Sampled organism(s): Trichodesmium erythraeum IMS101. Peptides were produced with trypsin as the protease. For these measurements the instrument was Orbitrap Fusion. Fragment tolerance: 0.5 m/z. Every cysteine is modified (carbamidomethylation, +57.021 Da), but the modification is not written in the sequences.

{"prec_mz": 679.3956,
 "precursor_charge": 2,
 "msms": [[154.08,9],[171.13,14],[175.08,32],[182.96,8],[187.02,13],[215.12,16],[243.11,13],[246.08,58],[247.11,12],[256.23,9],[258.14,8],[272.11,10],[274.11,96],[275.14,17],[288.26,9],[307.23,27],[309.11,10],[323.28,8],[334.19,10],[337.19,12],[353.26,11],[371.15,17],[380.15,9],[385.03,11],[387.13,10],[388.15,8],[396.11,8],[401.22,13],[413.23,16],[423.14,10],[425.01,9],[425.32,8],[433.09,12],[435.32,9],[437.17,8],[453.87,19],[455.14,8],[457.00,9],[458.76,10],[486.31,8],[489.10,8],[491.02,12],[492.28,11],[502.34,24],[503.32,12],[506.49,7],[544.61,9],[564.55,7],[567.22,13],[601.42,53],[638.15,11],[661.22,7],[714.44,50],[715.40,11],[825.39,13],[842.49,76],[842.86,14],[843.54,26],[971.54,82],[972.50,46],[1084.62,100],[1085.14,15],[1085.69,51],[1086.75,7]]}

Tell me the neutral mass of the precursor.
Neutral mass = 2 × (m/z − 1.00728) = 1356.777 Da.

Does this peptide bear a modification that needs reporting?
No.

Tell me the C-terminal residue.
Arginine, i.e. R.

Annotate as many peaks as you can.
175.08 y1, 246.08 a2, 274.11 b2, 288.26 y2, 387.13 b3, 401.22 y3, 486.31 y8(2+), 502.34 y4, 601.42 y5, 714.44 y6, 715.40 y6 isotope, 842.49 y7, 971.54 y8, 972.50 y8 isotope, 1084.62 y9

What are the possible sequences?
SWLEQLVTLIR
ID confidence: 99%

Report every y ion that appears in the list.
y1, y2, y3, y4, y5, y6, y7, y8 and y9.

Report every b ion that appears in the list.
b2 and b3.

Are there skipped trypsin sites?
Zero missed sites.

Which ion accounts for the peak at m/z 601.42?
m/z 601.42 is assigned as y5, that is, the last 5 residues (VTLIR), charge 1+.